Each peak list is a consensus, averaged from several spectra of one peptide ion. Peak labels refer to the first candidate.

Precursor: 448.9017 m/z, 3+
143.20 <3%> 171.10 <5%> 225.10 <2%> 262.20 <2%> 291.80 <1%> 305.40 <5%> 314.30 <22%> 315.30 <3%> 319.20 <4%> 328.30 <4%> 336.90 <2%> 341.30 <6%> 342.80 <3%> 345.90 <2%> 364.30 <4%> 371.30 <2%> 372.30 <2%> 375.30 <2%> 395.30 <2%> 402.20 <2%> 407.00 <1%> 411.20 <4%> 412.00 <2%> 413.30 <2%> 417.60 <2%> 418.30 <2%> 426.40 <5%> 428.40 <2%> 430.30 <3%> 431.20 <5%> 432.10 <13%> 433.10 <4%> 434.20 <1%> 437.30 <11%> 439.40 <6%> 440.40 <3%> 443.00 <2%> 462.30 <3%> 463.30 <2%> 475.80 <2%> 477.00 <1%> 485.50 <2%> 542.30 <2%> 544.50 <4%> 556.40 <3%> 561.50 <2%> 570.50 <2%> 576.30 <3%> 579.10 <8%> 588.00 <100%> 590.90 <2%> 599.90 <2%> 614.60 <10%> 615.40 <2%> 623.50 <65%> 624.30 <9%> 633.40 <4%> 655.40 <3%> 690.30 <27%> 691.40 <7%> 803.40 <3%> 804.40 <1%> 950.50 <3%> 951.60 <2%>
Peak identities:
y3	375.30
y4	462.30
y5	576.30
y6	633.40
y7	690.30
y7(2+)	345.90
y8	803.40
y9	950.50
y10(2+)	544.50
y11(2+)	588.00
y12(2+)	623.50
b2	171.10
b4	395.30
b6	655.40
b6(2+)	328.30
y12-H2O(2+)	614.60
a2	143.20
y7+i	691.40
y8+i	804.40
y9+i	951.60
Best hit: VASHFLGGNSLDK (99%)
Chemical formula: C59H93N17O19 | Monoisotopic mass: 1343.6834 Da | Matched intensity: 60% | From protein: Acetyl-CoA carboxylase (cut6, P78820) | Residues: 38-50 | Residues the ladder does not order: L11-K13

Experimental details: The sample was sourced from Schizosaccharomyces pombe. Precursor fragmentation: CID. The fragment scans are low resolution (about ±0.5 m/z).